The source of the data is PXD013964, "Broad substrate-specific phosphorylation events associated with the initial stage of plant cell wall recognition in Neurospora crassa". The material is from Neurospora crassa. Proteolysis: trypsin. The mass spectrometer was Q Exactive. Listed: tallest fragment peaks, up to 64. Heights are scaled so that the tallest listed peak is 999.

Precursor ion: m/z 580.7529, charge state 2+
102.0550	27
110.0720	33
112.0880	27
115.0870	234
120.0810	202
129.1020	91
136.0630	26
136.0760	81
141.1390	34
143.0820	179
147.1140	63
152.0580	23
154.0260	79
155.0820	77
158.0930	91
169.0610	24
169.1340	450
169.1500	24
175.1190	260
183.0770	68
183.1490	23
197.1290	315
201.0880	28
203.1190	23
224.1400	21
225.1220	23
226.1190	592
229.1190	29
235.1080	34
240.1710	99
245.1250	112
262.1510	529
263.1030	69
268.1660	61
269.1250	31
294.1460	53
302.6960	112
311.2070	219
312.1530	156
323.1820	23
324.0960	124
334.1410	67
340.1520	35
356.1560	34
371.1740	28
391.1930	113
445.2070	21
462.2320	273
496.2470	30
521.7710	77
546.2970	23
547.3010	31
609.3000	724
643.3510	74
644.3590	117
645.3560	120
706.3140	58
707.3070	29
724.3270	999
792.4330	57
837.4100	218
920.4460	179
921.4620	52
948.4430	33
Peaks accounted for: 175.1190 [y1 +R], 262.1510 [y2 +S], 391.1930 [y3 +E], 462.2320 [y4 +A], 609.3000 [y5 +F], 724.3270 [y6 +D], 837.4100 [y7 +I], 143.0820 [b2 +AA], 324.0960 [b3 +T[+79.9663]], 158.0930 [y1-NH3], 245.1250 [y2-NH3], 445.2070 [y4-NH3], 706.3140 [y6-H2O], 707.3070 [y6-NH3], 920.4460 [y8-H3PO4], 496.2470 [y9-H3PO4²⁺], 226.1190 [b3-H3PO4], 115.0870 [a2], 183.0770 [internal AE-H2O], 201.0880 [internal AE], 229.1190 [internal ID], 235.1080 [internal DF-CO], 263.1030 [internal DF], 334.1410 [internal DFA], 102.0550 [immonium E], 112.0880 [immonium R-NH3], 120.0810 [immonium F]
Putative peptide: AAT[+79.9663]IDFAESR, near certain
Calculated monoisotopic mass: 1159.4911 Da
Observed mass: 1159.491 Da